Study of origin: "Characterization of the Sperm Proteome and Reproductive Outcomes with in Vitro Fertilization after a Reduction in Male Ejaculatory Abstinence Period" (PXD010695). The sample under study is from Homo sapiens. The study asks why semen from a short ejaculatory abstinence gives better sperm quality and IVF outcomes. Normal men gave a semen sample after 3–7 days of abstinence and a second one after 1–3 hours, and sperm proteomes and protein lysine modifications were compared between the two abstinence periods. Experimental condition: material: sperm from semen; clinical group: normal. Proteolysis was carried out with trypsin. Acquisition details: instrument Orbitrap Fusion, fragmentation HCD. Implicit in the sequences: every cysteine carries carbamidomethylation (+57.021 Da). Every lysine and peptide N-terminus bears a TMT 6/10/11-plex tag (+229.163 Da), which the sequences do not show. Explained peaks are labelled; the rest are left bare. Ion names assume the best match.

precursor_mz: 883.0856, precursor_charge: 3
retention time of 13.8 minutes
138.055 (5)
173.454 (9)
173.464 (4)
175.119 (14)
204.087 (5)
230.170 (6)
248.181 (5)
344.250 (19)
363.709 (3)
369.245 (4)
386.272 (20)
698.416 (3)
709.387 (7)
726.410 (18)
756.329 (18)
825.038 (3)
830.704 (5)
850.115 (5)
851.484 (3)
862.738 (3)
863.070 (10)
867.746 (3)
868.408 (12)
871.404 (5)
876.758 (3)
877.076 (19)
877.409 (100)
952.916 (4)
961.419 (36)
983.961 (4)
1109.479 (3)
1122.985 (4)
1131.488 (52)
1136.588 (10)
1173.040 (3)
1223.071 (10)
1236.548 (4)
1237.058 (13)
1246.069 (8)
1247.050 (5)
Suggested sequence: none found
Measured neutral mass: 2646.235 Da